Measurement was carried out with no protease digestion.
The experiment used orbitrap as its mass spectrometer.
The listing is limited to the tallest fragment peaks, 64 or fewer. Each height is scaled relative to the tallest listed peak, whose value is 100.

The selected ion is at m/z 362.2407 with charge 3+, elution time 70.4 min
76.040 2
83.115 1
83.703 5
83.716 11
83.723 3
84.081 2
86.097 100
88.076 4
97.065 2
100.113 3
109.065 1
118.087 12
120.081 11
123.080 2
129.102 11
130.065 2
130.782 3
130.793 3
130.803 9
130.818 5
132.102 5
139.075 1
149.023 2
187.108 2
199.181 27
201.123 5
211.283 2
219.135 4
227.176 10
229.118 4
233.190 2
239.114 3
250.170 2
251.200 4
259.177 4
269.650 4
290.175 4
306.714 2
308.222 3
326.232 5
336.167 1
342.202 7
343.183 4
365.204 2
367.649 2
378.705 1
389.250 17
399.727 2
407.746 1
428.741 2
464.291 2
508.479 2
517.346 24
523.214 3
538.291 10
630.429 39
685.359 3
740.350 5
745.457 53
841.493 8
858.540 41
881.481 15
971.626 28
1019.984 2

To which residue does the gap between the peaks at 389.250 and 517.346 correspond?
The spacing comes out at 128.096. That corresponds to lysine (K), residue mass 128.095.

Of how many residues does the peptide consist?
The peptide has 9 residues.

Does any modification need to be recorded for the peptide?
No modifications to list.

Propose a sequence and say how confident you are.
1. ILLDIKTRL - near certain

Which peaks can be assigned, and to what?
Imm-K-17 at 84.081, Imm-L/I at 86.097, y1 at 132.102, a2 at 199.181, int(LD-28) at 201.123, b2 at 227.176, int(LD) at 229.118, y4-18^2 at 250.170, y4^2 at 259.177, y5-18^2 at 306.714, int(LLD) at 342.202, y3 at 389.250, y4 at 517.346, y5 at 630.429, y6 at 745.457, y7 at 858.540, y8 at 971.626

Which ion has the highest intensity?
That's Imm-L/I at m/z 86.097, in other words the immonium ion of leucine or isoleucine.

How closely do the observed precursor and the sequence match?
The deviation from the calculated m/z of 362.2411 is -1.2 ppm.